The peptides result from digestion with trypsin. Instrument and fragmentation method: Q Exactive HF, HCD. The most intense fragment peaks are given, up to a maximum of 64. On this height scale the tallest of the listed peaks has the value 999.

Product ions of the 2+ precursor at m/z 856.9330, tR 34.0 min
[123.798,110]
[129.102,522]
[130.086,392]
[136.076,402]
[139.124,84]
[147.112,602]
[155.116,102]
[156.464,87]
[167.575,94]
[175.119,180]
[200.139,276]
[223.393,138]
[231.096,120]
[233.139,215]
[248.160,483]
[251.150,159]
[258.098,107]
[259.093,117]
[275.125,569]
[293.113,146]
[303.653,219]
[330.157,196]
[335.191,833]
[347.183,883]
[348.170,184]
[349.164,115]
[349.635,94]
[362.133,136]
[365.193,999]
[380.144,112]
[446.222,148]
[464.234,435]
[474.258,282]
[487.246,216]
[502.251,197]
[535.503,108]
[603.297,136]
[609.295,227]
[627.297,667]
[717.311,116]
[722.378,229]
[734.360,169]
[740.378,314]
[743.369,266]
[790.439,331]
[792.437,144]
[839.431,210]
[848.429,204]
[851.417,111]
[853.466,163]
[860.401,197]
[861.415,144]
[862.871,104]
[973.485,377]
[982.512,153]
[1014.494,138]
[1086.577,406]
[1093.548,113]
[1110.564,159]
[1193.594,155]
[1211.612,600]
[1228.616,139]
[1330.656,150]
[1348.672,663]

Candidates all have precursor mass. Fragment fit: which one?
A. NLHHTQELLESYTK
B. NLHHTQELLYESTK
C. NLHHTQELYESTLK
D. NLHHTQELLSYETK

B.

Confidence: secure, 99%
Explained peaks: y(1)-H2O at 129.102, y(1)-NH3 at 130.086, imm Y at 136.076, y(1) at 147.112, a(2) at 200.139, y(2) at 248.160, LH internal at 251.150, HH internal at 275.125, YE internal at 293.113, y(3) at 335.191, b(3)-H2O at 347.183, b(3)-NH3 at 348.170, YES-H2O internal at 362.133, b(3) at 365.193, YES internal at 380.144, y(4)-H2O at 446.222, y(4) at 464.234, a(4) at 474.258, b(8)(2+) at 487.246, b(4) at 502.251, b(5) at 603.297, y(5) at 627.297, y(6)-H2O at 722.378, y(12)-H2O(2+) at 734.360, y(6) at 740.378, y(12)(2+) at 743.369, y(7) at 853.466, b(7) at 860.401, b(8) at 973.485, y(8) at 982.512, b(9) at 1086.577, y(9)-NH3 at 1093.548, y(9) at 1110.564, y(10)-H2O at 1193.594, y(10) at 1211.612, y(11)-H2O at 1330.656, y(11) at 1348.672